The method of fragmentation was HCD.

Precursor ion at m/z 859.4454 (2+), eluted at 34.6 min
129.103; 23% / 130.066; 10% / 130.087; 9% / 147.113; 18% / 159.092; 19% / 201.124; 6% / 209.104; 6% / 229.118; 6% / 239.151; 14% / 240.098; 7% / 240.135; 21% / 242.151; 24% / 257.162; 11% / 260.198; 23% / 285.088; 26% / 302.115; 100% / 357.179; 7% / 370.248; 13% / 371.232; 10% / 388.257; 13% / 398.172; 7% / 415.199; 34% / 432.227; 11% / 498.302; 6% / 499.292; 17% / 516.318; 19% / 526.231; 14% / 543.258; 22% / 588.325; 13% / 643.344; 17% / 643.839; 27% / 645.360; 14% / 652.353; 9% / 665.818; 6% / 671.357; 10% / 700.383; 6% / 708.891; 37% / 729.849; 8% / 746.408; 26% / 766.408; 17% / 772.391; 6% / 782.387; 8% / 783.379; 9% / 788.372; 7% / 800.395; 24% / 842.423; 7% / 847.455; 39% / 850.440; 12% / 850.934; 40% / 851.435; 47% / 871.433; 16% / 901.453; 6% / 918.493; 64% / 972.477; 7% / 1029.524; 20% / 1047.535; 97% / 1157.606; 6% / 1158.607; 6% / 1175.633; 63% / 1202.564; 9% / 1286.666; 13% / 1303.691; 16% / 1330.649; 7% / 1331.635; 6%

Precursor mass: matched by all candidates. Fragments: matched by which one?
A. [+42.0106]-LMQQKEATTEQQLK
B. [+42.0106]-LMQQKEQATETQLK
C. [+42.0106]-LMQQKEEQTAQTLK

A
b and y ions that find a matching peak: 23 for A, 16 for B and 13 for C.

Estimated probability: 0.99
Assigned peaks: 147.113 [y(1) +K] | 260.198 [y(2) +L] | 388.257 [y(3) +Q] | 516.318 [y(4) +Q] | 645.360 [y(5) +E] | 746.408 [y(6) +T] | 847.455 [y(7) +T] | 918.493 [y(8) +A] | 1047.535 [y(9) +E] | 1175.633 [y(10) +K] | 588.325 [y(10)^2] | 1303.691 [y(11) +Q] | 652.353 [y(11)^2] | 415.199 [b(3) +[+42.0106]-LMQ] | 543.258 [b(4) +Q] | 671.357 [b(5) +K] | 800.395 [b(6) +E] | 871.433 [b(7) +A] | 972.477 [b(8) +T] | 1202.564 [b(10) +TE] | 1330.649 [b(11) +Q] | 665.818 [b(11)^2] | 729.849 [b(12)^2 +Q] | 129.103 [y(1)-18] | 130.087 [y(1)-17] | 370.248 [y(3)-18] | 371.232 [y(3)-17] | 498.302 [y(4)-18] | 499.292 [y(4)-17] | 901.453 [y(8)-17] | 1029.524 [y(9)-18] | 1157.606 [y(10)-18] | 1158.607 [y(10)-17] | 1286.666 [y(11)-17] | 643.344 [y(11)-18^2] | 643.839 [y(11)-17^2] | 398.172 [b(3)-17] | 526.231 [b(4)-17] | 782.387 [b(6)-18] | 783.379 [b(6)-17] | 850.440 [precursor-18^2] | 850.934 [precursor-17^2] | 242.151 [int QL] | 257.162 [int QK] | 851.435 [precursor-17^2 isotope]